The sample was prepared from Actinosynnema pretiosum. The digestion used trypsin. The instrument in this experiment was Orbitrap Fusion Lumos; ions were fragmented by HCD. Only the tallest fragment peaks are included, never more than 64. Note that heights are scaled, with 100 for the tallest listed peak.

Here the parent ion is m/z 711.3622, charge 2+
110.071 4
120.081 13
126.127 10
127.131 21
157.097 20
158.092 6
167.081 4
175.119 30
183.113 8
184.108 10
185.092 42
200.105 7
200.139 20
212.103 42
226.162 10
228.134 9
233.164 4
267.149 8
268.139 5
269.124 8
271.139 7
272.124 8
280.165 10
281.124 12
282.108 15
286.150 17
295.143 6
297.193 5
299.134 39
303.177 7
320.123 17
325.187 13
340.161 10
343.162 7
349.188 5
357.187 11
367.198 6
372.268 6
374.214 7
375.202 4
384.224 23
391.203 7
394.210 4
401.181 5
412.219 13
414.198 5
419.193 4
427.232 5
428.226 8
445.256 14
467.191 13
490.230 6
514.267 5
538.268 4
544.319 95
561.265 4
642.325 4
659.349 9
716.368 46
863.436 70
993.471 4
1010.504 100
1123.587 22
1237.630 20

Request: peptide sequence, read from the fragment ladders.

Precursor (2+) at m/z 711.3622: neutral mass 1420.710 Da.

The y series goes from the C-terminus, and its starting value is water plus a proton (19.018):
y1 175.119: +156.101 = R
y2 303.177: +128.058 = Q
y3 374.214: +71.037 = A
y4 445.256: +71.042 = A
y5 544.319: +99.063 = V
y6 659.349: +115.030 = D
y7 716.368: +57.019 = G
y8 863.436: +147.068 = F
y9 1010.504: +147.068 = F
y10 1123.587: +113.083 = L/I
y11 1237.630: +114.043 = N
MH+ exceeds the last y ion by 184.09, corresponding to a mass that would fit P + S

Take a proton (1.007) as the start and read the b series from the N-terminus:
b2 185.092: +184.085 = a mass that would fit P + S
b3 299.134: +114.042 = N
b4 412.219: +113.085 = L/I

Together the steps give <gap 184.085>NLFFGDVAAQR, with each open stretch written as its mass. Read L as L or I.

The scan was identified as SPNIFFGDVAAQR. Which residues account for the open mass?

184.085 Da is SP, whose residues add up to 184.085.
Total: 1420.710 Da calculated, 1420.710 Da from the precursor.

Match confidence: 99%
Annotation: 120.081 = imm. F; 157.097 = a2; 158.092 = y1-NH3; 167.081 = b2-H2O; 175.119 = y1; 184.108 = internal PN-CO; 185.092 = b2; 200.105 = internal AQ; 200.139 = internal NI-CO; 212.103 = internal PN; 228.134 = internal NI; 267.149 = internal FF-CO; 271.139 = a3; 272.124 = internal GDV; 281.124 = b3-H2O; 282.108 = b3-NH3; 286.150 = y2-NH3; 295.143 = internal FF; 299.134 = b3; 303.177 = y2; 320.123 = internal FGD; 325.187 = internal PNI; 343.162 = internal GDVA; 357.187 = y3-NH3; 374.214 = y3; 375.202 = internal NIF; 384.224 = a4; 394.210 = b4-H2O; 412.219 = b4; 419.193 = internal FGDV; 428.226 = y4-NH3; 445.256 = y4; 467.191 = internal FFGD; 544.319 = y5; 642.325 = y6-NH3; 659.349 = y6; 716.368 = y7; 863.436 = y8; 993.471 = y9-NH3; 1010.504 = y9; 1123.587 = y10; 1237.630 = y11